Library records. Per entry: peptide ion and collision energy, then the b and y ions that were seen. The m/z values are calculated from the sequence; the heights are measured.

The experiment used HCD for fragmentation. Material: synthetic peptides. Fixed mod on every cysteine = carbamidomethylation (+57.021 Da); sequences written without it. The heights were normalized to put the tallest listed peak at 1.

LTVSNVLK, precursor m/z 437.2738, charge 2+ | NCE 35
659.409: 1.000 <y6>,
560.340: 0.850 <y5>,
760.456: 0.760 <y7>,
260.197: 0.460 <y2>,
215.139: 0.410 <b2>,
147.113: 0.300 <y1>,
359.265: 0.170 <y3>,
473.308: 0.150 <y4>,
614.351: 0.040 <b6>,
515.282: 0.010 <b5>

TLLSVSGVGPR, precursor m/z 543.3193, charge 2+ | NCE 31
758.416: 1.000 <y8>,
871.500: 0.970 <y9>,
215.139: 0.780 <b2>,
572.315: 0.650 <y6>,
671.383: 0.340 <y7>,
485.283: 0.200 <y5>,
329.193: 0.110 <y3>,
175.119: 0.080 <y1>,
328.223: 0.080 <b3>,
415.255: 0.050 <b4>,
428.262: 0.040 <y4>,
436.253: 0.040 <y9^2>,
272.172: 0.030 <y2>,
336.195: 0.010 <y7^2>

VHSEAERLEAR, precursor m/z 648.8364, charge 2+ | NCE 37
246.156: 1.000 <y2>,
237.135: 0.860 <b2>,
175.119: 0.420 <y1>,
599.302: 0.360 <y10^2>,
1051.517: 0.350 <b9>,
422.735: 0.150 <y7^2>,
488.283: 0.130 <y4>,
1060.538: 0.130 <y9>,
324.167: 0.110 <b3>,
530.773: 0.110 <y9^2>,
809.390: 0.070 <b7>,
644.384: 0.060 <y5>,
375.199: 0.050 <y3>,
844.464: 0.050 <y7>,
1122.554: 0.050 <b10>,
322.696: 0.040 <y5^2>,
524.246: 0.040 <b5>,
653.289: 0.040 <b6>,
453.209: 0.030 <b4>,
487.257: 0.030 <y8^2>,
922.474: 0.030 <b8>,
973.506: 0.030 <y8>,
526.262: 0.020 <b9^2>,
561.781: 0.020 <b10^2>,
773.426: 0.010 <y6>

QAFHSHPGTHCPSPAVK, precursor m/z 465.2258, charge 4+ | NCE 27
598.356: 1.000 <y6>,
575.787: 0.692 <y11^2>,
414.271: 0.436 <y4>,
384.194: 0.385 <y11^3>,
299.682: 0.308 <y6^2>,
379.697: 0.308 <y7^2>,
147.113: 0.231 <y1>,
577.279: 0.205 <y16^3>,
553.600: 0.179 <y15^3>,
246.181: 0.103 <y2>,
367.506: 0.103 <b10^3>,
501.303: 0.103 <y5>,
504.577: 0.103 <y14^3>,
453.200: 0.077 <b12^3>,
527.261: 0.077 <y10^2>,
550.755: 0.077 <b10^2>,
687.833: 0.077 <y13^2>,
758.387: 0.077 <y7>,
200.103: 0.051 <b2>,
354.664: 0.051 <b6^2>,
420.849: 0.051 <b11^3>,
429.880: 0.051 <y12^3>,
458.891: 0.051 <y13^3>,
571.262: 0.051 <b5>,
806.857: 0.051 <b15^2>,
448.226: 0.026 <y8^2>,
630.770: 0.026 <b11^2>,
644.317: 0.026 <y12^2>,
708.321: 0.026 <b6>

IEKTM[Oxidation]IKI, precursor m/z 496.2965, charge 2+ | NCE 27
749.459: 1.000 <y6>,
439.754: 0.750 <y7^2>,
243.134: 0.570 <b2>,
430.749: 0.570 <b7^2>,
878.502: 0.570 <y7>,
375.233: 0.430 <y6^2>,
621.364: 0.370 <y5>,
732.396: 0.310 <b6>,
260.197: 0.230 <y2>,
132.102: 0.120 <y1>,
619.312: 0.110 <b5>,
860.491: 0.110 <b7>,
520.316: 0.060 <y4>,
371.229: 0.050 <b3>,
373.281: 0.030 <y3>

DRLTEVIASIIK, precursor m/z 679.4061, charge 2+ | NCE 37
985.531: 1.000 <b9>,
714.378: 0.740 <b6>,
1098.615: 0.660 <b10>,
147.113: 0.570 <y1>,
260.197: 0.530 <y2>,
827.462: 0.320 <b7>,
898.499: 0.290 <b8>,
414.235: 0.240 <b7^2>,
615.310: 0.180 <b5>,
449.753: 0.160 <b8^2>,
1211.699: 0.150 <b11>,
621.893: 0.130 <y11^2>,
357.693: 0.100 <b6^2>,
460.313: 0.090 <y4>,
493.269: 0.070 <b9^2>,
373.281: 0.060 <y3>,
531.350: 0.060 <y5>,
272.135: 0.040 <b2>,
973.593: 0.030 <y9>,
1086.677: 0.030 <y10>,
644.434: 0.020 <y6>,
743.503: 0.020 <y7>

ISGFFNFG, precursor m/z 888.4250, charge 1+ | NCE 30
258.145: 1.000 <b3>,
405.213: 1.000 <b4>,
223.108: 0.946 <y2>,
201.123: 0.676 <b2>,
484.219: 0.648 <y4>,
552.282: 0.648 <b5>,
666.325: 0.541 <b6>,
337.151: 0.514 <y3>,
813.393: 0.487 <b7>,
631.287: 0.351 <y5>

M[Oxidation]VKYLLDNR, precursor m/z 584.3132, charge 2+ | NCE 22
289.162: 1.000 <y2>,
879.464: 0.720 <b7>,
793.420: 0.360 <y6>,
461.261: 0.190 <y7^2>,
921.515: 0.190 <y7>,
630.357: 0.170 <y5>,
247.111: 0.160 <b2>,
517.273: 0.110 <y4>,
538.269: 0.110 <b4>,
375.206: 0.070 <b3>,
404.189: 0.070 <y3>,
651.353: 0.050 <b5>,
397.214: 0.040 <y6^2>,
175.119: 0.020 <y1>,
764.438: 0.020 <b6>,
510.795: 0.010 <y8^2>

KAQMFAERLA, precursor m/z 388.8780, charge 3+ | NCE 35
559.320: 1.000 <y5>,
488.283: 0.520 <y4>,
459.238: 0.400 <b4>,
328.198: 0.380 <b3>,
706.388: 0.190 <y6>,
359.240: 0.170 <y3>,
200.139: 0.060 <b2>,
606.307: 0.060 <b5>,
203.139: 0.030 <y2>,
280.164: 0.020 <y5^2>

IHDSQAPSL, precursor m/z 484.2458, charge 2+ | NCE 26
652.305: 1.000 <b6>,
316.187: 0.540 <y3>,
132.102: 0.150 <y1>,
836.390: 0.130 <b8>,
581.268: 0.120 <b5>,
418.698: 0.090 <b8^2>,
219.134: 0.080 <y2>,
387.224: 0.060 <y4>,
251.150: 0.050 <b2>,
326.656: 0.030 <b6^2>,
366.177: 0.030 <b3>,
375.182: 0.030 <b7^2>

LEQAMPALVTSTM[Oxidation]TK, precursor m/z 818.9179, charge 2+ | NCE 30
1064.566: 1.000 <y10>,
442.230: 0.350 <b4>,
371.193: 0.290 <b3>,
684.323: 0.210 <y6>,
1195.606: 0.170 <y11>,
243.134: 0.130 <b2>,
783.392: 0.120 <y7>,
573.270: 0.110 <b5>,
583.276: 0.080 <y5>,
1266.643: 0.070 <y12>,
896.476: 0.060 <y8>,
496.244: 0.050 <y4>,
532.786: 0.040 <y10^2>,
967.513: 0.040 <y9>,
147.113: 0.030 <y1>,
395.196: 0.030 <y3>,
248.160: 0.020 <y2>